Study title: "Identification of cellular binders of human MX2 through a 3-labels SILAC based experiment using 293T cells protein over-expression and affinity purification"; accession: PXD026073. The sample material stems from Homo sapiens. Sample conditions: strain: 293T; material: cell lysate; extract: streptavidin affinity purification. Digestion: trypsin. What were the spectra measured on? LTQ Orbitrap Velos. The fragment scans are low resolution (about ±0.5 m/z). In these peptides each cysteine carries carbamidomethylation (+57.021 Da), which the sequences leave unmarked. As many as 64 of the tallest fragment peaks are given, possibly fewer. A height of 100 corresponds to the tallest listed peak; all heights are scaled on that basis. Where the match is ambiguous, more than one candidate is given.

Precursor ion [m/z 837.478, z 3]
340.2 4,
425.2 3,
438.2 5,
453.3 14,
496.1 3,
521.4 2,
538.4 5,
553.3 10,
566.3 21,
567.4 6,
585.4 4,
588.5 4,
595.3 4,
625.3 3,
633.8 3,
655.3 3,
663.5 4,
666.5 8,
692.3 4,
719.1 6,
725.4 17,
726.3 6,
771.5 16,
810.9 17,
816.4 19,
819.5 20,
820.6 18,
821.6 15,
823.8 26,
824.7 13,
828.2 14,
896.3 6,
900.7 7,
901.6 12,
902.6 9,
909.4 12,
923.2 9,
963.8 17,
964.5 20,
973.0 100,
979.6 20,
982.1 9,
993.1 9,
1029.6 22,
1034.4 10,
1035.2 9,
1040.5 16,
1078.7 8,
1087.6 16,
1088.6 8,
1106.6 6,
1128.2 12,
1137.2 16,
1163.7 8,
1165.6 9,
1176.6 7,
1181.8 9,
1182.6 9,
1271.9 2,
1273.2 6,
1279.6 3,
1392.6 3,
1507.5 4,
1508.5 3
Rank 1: LLLLIPTDPAIQEALDQLDSLGR[Label:13C(6)]
P(correct): 0.90
PTMs: a heavy SILAC label on R23
Explained intensity: 41%
Measured neutral mass: 2509.412 Da
Explained peaks:
mz,ion
973.0,y18++
1029.6,y19++ or b10-H2O
566.3,b5
979.6,b18++
816.4,y15++
1137.2,b21++
453.3,b4
1128.2,b21-H2O++
909.4,y8
553.3,y5
1165.6,b22++
923.2,b17++
666.5,y6
567.4,b5 isotope
438.2,y4
340.2,b3
663.5,b6